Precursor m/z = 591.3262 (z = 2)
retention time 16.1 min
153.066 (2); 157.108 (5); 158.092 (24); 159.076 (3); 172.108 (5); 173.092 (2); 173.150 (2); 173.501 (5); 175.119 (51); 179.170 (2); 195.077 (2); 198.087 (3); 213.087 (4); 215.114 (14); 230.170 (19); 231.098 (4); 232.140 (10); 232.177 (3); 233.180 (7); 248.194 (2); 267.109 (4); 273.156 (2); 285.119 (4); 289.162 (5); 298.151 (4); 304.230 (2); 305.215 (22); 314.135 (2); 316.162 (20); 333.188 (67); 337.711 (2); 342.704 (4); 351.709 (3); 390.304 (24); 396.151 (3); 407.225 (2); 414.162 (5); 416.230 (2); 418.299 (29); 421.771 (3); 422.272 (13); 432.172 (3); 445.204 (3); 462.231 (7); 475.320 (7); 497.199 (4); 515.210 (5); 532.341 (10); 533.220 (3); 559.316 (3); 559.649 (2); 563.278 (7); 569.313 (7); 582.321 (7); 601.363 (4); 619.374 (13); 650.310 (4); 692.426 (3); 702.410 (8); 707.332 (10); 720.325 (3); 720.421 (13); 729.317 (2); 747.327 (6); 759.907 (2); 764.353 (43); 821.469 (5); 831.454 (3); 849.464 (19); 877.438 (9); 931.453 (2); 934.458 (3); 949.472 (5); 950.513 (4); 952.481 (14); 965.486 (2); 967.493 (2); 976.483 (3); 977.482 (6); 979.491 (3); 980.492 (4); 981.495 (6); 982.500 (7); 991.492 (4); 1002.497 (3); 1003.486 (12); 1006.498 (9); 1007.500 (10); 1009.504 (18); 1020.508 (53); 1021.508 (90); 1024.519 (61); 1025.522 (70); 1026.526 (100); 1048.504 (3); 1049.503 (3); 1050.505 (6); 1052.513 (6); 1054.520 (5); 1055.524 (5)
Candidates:
1. [TMTpro]-IGGSTETGR (99%)
Elemental formula: C42[13C]7H85N13[15N]2O18
Monoisotopic mass: 1180.6373 Da
Mass error: +0.5 ppm
Cleavages seen: 8 of 8
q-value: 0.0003
Protein: Dolichyl-diphosphooligosaccharide--protein glycosyltransferase subunit STT3A (Stt3a, A0A8I6AND0)
Precursor neutral mass: 1180.638 Da
Order not shown by the fragments: none
Fragment matches:
y1: 175.119
y2: 232.140
y3: 333.188
y4: 462.231
y5: 563.278
y6: 650.310
y7: 707.332
y8: 764.353
b1: 418.299
b2: 475.320
b3: 532.341
b4: 619.374
b5: 720.421
b6: 849.464
b7: 950.513
y1-H2O: 157.108
y1-NH3: 158.092
y2-NH3: 215.114
y3-NH3: 316.162
y4-NH3: 445.204
y8-NH3: 747.327
b4-H2O: 601.363
b5-H2O: 702.410
b6-H2O: 831.454
a1: 390.304
a5: 692.426
a6: 821.469
prec-H2O²⁺: 582.321
intact tag: 305.215

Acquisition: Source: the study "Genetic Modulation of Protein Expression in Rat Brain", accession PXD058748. In terms of species, the sample is from Rattus norvegicus. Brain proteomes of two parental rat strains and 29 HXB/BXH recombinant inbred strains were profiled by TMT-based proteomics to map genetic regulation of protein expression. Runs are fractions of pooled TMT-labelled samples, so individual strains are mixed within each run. Sample conditions: material: whole brain. The peptides result from digestion with trypsin. Fragmentation was carried out by HCD, with Orbitrap Fusion as the instrument.